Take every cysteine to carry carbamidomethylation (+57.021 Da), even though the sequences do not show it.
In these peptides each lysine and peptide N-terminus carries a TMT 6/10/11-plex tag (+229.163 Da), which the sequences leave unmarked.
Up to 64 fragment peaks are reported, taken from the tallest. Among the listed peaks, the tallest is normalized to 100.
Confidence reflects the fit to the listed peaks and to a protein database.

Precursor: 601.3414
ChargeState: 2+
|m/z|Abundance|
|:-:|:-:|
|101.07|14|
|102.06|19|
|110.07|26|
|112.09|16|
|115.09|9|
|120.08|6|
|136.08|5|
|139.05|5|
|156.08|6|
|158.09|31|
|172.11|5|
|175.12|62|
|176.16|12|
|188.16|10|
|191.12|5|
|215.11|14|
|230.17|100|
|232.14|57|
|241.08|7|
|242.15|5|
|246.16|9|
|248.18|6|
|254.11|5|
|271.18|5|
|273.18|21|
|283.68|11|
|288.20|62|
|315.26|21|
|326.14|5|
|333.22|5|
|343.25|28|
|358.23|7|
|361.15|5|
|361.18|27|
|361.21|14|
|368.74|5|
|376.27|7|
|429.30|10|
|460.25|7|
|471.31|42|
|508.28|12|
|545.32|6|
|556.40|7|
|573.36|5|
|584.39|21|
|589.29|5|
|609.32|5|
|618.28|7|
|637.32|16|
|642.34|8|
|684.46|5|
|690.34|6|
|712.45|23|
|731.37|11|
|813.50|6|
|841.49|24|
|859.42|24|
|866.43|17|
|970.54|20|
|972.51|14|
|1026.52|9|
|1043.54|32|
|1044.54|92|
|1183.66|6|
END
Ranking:
* IQLQEEGR: 0.99
Chemical formula: C48[13C]4H89N14[15N]O17 | Precursor error: +1.4 ppm | Matched intensity: 53% | Backbone bonds with an ion: 7 of 7 | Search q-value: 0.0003 | Observed mass: 1200.668 Da | Order not fixed by the main ion series: none
Assigned peaks:
101.07: imm Q
102.06: imm E
112.09: imm R-NH3
158.09: y1-NH3
175.12: y1
215.11: y2-NH3
230.17: intact tag
232.14: y2
315.26: a1
343.25: b1
361.18: y3
471.31: b2
556.40: a3
584.39: b3
618.28: y5
684.46: a4
712.45: b4
731.37: y6
813.50: a5
841.49: b5
859.42: y7
970.54: b6

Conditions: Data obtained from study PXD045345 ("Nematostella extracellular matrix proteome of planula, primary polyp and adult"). The specimen is from Nematostella vectensis. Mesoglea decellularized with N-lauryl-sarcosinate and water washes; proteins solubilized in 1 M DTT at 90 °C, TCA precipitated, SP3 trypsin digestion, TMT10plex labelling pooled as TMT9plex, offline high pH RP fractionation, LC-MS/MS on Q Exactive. Sample conditions: material: decellularized mesoglea (extracellular matrix). Cleaved with trypsin. The mass spectrometer used for acquisition was Q Exactive.